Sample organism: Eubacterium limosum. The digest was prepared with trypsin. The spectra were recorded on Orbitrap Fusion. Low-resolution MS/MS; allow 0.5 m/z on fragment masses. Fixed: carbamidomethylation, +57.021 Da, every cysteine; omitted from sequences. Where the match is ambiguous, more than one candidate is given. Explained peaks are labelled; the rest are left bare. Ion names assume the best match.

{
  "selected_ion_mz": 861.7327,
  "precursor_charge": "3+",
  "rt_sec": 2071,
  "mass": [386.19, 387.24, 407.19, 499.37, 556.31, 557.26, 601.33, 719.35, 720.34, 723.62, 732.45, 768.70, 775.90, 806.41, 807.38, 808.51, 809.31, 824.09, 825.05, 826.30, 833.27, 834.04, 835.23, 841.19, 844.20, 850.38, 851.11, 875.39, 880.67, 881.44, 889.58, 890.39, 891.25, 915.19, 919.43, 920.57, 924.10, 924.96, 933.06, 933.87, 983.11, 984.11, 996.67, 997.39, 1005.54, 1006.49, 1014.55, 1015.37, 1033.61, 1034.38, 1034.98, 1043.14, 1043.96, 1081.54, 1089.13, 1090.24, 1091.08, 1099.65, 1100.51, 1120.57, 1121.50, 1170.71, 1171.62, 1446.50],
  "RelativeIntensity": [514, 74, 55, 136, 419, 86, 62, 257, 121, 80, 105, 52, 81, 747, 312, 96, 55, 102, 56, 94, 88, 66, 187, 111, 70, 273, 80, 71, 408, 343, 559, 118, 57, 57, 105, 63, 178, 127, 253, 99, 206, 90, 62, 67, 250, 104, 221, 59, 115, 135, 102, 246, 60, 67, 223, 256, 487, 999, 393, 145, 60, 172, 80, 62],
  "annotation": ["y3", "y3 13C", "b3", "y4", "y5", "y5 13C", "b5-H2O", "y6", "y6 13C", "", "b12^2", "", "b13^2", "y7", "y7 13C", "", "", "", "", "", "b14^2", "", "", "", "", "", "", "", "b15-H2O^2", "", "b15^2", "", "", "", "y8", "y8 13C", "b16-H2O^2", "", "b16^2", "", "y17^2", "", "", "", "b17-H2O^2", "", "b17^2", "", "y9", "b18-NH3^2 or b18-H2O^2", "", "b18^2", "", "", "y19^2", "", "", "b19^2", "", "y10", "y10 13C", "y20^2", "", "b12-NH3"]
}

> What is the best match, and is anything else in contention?
QDYPDVHFMCGLSNISYGLPNR - very high

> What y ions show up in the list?
y3, y4, y5, y6, y7, y8, y9, y10, y17, y19 and y20.

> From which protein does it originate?
Methyltransferase-II (A0A191T864), residues 187 to 208 (shared; other genes: 3).

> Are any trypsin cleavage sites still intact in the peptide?
Zero missed sites.